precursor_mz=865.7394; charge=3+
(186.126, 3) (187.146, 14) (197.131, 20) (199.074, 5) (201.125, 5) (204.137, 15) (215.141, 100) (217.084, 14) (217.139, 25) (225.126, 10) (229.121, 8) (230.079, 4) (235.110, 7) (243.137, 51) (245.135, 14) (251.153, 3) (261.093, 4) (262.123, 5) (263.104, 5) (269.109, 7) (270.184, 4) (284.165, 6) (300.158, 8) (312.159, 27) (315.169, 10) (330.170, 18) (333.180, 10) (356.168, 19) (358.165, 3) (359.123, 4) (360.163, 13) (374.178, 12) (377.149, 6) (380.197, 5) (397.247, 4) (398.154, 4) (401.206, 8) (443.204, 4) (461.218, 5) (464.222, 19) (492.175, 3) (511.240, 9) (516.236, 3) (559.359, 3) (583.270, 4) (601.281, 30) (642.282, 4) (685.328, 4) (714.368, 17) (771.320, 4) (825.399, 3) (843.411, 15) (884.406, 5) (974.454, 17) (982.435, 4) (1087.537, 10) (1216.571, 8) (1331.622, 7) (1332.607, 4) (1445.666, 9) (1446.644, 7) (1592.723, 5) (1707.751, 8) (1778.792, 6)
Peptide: EIMLDTLADFNDELMELHMEGK isolated at M+1
Confidence in the match: 0.90
Other candidates: none close
Calculated monoisotopic mass: 2593.1750 Da
Bond coverage: 15 of 21
Neutral mass: 2594.196 Da (M+1 peak)
Fragment annotation:
m/z 215.141: a2
m/z 243.137: b2
m/z 601.281: y5
m/z 312.159: LDT-18 internal
m/z 217.139: IM-28 internal
m/z 464.222: y4
m/z 356.168: b3-18
m/z 330.170: LDT internal
m/z 974.454: y8
m/z 714.368: y6
m/z 204.137: y2
m/z 843.411: y7
m/z 245.135: IM internal
m/z 217.084: DT internal
m/z 360.163: MLD internal
m/z 374.178: b3
m/z 315.169: y3-18
m/z 1087.537: y9
m/z 225.126: b2-18
m/z 333.180: y3
m/z 1445.666: y12
m/z 511.240: MELH internal
m/z 229.121: LD internal
m/z 1707.751: y14
m/z 401.206: DTLA internal
m/z 300.158: LAD internal
m/z 1331.622: y11
m/z 235.110: DF-28 internal
m/z 269.109: HM internal
m/z 1778.792: y15
m/z 377.149: DFN internal
m/z 1592.723: y13
m/z 262.123: FN internal
m/z 201.125: LD-28 internal
m/z 380.197: ELH internal
m/z 199.074: DT-18 internal
m/z 461.218: MLDT internal
m/z 263.104: DF internal
m/z 398.154: HME internal
m/z 261.093: ME internal
m/z 359.123: NDE internal
m/z 583.270: y5-18
m/z 230.079: ND internal
m/z 685.328: b6-18
m/z 1332.607: y11 iso1
m/z 825.399: y7-18
m/z 186.126: y2-18
m/z 492.175: DFND internal
m/z 358.165: DEL internal
m/z 251.153: LH internal

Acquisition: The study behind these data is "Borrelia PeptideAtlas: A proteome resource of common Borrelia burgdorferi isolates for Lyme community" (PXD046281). This one is from Borreliella burgdorferi. Experimental condition: strain: B31; time: stationary phase; method: Q Exactive.